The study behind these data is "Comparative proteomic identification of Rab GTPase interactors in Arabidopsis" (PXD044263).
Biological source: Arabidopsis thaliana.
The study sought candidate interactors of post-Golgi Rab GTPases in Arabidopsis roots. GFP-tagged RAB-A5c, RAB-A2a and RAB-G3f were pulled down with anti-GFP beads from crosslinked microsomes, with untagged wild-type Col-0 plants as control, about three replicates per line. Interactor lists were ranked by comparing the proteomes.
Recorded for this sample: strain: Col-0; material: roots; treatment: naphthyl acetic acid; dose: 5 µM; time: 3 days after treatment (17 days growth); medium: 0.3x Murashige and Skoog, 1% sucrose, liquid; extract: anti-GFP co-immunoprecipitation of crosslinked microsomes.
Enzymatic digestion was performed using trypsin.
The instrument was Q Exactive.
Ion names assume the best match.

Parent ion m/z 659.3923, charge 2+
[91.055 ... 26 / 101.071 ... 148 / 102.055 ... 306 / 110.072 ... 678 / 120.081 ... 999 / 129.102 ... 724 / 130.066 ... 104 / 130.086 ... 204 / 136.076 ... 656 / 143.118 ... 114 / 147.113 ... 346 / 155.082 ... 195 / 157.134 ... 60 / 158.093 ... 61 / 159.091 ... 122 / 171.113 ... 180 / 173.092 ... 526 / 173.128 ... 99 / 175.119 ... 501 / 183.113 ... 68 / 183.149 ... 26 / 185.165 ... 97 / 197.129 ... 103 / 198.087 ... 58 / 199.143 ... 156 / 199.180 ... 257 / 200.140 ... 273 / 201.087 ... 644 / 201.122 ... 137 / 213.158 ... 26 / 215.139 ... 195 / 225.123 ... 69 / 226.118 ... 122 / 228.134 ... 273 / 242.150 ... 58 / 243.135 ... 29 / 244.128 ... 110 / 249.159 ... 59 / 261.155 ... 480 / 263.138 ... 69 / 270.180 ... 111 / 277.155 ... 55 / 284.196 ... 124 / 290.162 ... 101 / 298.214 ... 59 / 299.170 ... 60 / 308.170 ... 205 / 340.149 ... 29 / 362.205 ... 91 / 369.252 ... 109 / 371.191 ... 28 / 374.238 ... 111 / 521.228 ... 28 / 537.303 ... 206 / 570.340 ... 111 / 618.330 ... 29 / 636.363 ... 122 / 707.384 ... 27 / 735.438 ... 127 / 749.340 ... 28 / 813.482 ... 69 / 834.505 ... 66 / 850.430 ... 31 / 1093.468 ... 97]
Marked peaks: 129.102 y1-H2O, 136.076 immonium Y, 201.087 b2, 173.092 a2, 261.155 y2, 147.113 y1, 102.055 immonium E, 537.303 y4, 130.086 y1-NH3, 735.438 y6, 284.196 int(LGL), 636.363 y5, 374.238 y3, 270.180 int(GLV), 244.128 y2-NH3, 362.205 int(VVY), 834.505 y7, 298.214 int(VVV), 371.191 b4
Top hit: AELGLVVVYLNK
ID confidence: 99%
PTMs: none; Calculated mass: 1316.7704 Da; Precursor error: -0.3 ppm; Share of listed intensity explained: 44%; Cleavages seen: 9 of 11; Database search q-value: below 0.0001; Order not shown by the fragments: A1-E2, L3-G4